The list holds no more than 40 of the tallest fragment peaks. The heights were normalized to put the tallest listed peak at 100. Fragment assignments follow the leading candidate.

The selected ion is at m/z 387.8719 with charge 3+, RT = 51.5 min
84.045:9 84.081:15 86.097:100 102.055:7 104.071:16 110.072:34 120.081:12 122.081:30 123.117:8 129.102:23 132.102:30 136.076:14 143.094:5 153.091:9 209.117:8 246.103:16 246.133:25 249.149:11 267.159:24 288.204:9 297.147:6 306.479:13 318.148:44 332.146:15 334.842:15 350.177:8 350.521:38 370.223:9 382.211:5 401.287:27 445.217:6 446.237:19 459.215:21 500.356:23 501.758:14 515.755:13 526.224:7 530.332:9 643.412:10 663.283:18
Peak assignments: 132.102 y1 | 530.332 y4 | 643.412 y5 | 459.215 b7^2 | 515.755 b8^2 | 84.045 Imm-E-18 | 86.097 Imm-L/I | 102.055 Imm-E | 110.072 Imm-H
Potential peptides:
#1 HEDHLRELL	0.99
Molecular formula: C50H80N16O16
Intensity explained: 32%
Bond coverage: 4 of 8
Taxon: Homo sapiens

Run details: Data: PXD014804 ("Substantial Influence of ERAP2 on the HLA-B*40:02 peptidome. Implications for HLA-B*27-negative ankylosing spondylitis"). Derived from Homo sapiens. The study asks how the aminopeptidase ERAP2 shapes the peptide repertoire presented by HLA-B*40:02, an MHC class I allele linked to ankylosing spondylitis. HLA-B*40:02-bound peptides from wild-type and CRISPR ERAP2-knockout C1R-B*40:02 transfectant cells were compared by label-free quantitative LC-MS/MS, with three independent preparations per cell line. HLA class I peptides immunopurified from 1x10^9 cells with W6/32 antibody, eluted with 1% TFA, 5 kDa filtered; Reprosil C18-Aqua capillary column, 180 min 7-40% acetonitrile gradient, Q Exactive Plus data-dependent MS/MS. Experimental condition: strain: HMy2.C1R transfected with HLA-B*40:02; material: B lymphoblastoid cells; extract: HLA class I-bound peptides (W6/32 immunoaffinity, acid elution). The experiment did not involve protease digestion of the sample. Fragmentation was done with HCD.